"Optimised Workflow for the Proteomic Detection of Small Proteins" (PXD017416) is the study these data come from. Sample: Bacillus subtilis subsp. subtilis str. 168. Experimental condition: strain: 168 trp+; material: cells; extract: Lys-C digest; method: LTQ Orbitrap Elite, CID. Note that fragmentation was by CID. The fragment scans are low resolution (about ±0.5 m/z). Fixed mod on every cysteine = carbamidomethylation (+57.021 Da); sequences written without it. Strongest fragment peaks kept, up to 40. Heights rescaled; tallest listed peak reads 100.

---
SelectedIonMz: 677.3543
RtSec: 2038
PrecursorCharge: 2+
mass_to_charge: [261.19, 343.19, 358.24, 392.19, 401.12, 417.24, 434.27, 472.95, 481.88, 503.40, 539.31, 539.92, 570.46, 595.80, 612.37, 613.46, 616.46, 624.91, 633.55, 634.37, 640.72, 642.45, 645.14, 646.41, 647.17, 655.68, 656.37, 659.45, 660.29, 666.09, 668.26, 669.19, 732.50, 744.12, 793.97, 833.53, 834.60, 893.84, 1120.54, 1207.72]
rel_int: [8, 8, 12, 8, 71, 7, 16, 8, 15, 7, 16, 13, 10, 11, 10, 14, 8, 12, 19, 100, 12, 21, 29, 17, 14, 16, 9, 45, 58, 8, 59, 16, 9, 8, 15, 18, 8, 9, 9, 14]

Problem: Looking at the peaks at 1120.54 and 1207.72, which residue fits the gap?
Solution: A gap of 87.18 fits serine (S), residue mass 87.03.

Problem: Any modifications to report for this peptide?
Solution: No.

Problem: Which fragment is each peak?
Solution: 503.40 = y(4) | 732.50 = y(6) | 833.53 = y(7) | 417.24 = y(7)^2 | 481.88 = y(8)^2 | 539.31 = y(9)^2 | 392.19 = b(3) | 1120.54 = b(9) | 1207.72 = b(10) | 472.95 = y(8)-H2O^2 | 668.26 = precursor-H2O^2 | 834.60 = y(7) iso1

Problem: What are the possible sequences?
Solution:
1) YLDETQTRISK (0.99)

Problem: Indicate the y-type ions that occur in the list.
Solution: y4, y6, y7, y8 and y9.

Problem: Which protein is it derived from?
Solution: Deoxyuridine 5'-triphosphate nucleotidohydrolase YncF (yncF, O31801), residues 9 to 19.

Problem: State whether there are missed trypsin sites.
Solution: missed=1; after R8.